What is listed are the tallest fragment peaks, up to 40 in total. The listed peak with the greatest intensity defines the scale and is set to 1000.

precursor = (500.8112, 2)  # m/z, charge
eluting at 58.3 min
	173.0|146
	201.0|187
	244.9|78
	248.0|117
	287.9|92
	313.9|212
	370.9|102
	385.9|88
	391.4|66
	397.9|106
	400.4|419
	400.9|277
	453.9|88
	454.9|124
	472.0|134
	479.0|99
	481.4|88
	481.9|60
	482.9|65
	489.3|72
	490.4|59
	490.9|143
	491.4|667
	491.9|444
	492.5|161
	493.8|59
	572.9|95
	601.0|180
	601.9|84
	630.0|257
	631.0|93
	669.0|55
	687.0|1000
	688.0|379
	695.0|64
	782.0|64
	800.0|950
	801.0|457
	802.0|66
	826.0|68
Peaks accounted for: y2 = 287.9, y3 = 400.9, y4 = 472.0, y5 = 572.9, y6 = 630.0, y7 = 687.0, y8 = 800.0, y8 2+ = 400.4, b2 = 201.0, b3 = 313.9, b4 = 370.9, b9 = 826.0, y4-H2O = 453.9, y4-NH3 = 454.9, y7-H2O = 669.0, y8-H2O = 782.0, y8-H2O 2+ = 391.4, b8-H2O = 695.0, a2 = 173.0, prec-H2O 2+ = 491.4, y6 isotope = 631.0, y7 isotope = 688.0, y8 isotope = 801.0
Best hit: SLLGGTALLR
Certainty: 0.99
Could also be: -
Modified residues: none
Error: +0.2 ppm
Intensity explained: 75%
Backbone bonds with an ion: 8 of 9
Protein match: Leucine-rich repeat, immunoglobulin-like domain and transmembrane domain-containing protein 1 (LRIT1, Q9P2V4)
Protein positions: 265-274
Species: Homo sapiens
Order not fixed by the main ion series: S1-L2

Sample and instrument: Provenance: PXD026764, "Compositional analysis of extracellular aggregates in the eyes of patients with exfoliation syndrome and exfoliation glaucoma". Material from Homo sapiens was analysed. The sample: material: lens capsule; fraction: 23% acetonitrile elution step. Enzyme used for proteolysis: trypsin. Peptides were fragmented with CID and the spectra were recorded on Orbitrap Fusion. Low-resolution MS/MS; allow 0.5 m/z on fragment masses.